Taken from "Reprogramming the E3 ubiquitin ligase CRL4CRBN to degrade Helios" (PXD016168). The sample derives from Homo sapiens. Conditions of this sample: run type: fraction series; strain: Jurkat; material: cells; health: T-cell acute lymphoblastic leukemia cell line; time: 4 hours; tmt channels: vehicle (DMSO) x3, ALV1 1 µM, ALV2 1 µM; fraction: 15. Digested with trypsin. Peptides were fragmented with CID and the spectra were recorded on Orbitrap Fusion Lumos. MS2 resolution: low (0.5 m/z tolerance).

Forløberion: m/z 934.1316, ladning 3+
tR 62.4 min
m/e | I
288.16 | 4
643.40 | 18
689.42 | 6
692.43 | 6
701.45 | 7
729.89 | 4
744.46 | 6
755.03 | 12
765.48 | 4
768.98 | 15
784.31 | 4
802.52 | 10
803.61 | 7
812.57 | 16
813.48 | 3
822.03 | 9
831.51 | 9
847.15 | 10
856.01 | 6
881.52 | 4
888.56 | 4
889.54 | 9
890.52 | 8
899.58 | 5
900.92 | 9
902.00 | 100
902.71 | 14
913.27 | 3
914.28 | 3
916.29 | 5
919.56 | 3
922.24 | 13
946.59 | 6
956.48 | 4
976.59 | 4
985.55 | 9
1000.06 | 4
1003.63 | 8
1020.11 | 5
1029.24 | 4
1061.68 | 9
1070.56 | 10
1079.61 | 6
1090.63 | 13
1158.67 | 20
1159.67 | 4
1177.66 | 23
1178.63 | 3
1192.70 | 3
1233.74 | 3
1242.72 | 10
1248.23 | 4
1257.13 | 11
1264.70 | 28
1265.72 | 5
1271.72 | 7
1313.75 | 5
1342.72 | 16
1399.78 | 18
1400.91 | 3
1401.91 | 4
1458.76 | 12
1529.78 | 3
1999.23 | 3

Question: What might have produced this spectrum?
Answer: [+229.1629]-SPSSTLSGPDLAGHSSSATSTPEELR - 0.99

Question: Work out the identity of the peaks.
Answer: 1264.70 (y12), 1177.66 (y11), 1158.67 (b10), 643.40 (y5), 1399.78 (b13), 812.57 (b15^2), 1342.72 (b12), 768.98 (b14^2), 1090.63 (y10), 1458.76 (y14), 1257.13 (b24^2), 802.52 (b6), 1242.72 (y25^2), 1070.56 (b21-18^2), 847.15 (b16-18^2), 889.54 (b7), 831.51 (y7), 822.03 (y16^2), 985.55 (b19^2 or y9-18), 1003.63 (y9), 701.45 (y13^2), 1271.72 (b11), 744.46 (y6), 1079.61 (b21^2), 946.59 (b8), 856.01 (b16^2), 689.42 (b5), 1020.11 (b20-18^2), 1313.75 (b25^2), 899.58 (b17^2), 1265.72 (y12 iso1), 765.48 (y15^2), 976.59 (b19-18^2), 288.16 (y2), 956.48 (y19^2), 1029.24 (b20^2), 1248.23 (b24-18^2), 1000.06 (y20^2), 729.89 (y14^2), 1529.78 (y15), 1400.91 (b13 iso1), 1233.74 (y25-18^2), 1192.70 (b23^2), 1178.63 (y11 iso1)

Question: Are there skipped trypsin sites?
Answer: No, none.

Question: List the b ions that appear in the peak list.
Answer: b5, b6, b7, b8, b10, b11, b12, b13, b14, b15, b16, b17, b20, b21, b23, b24 and b25.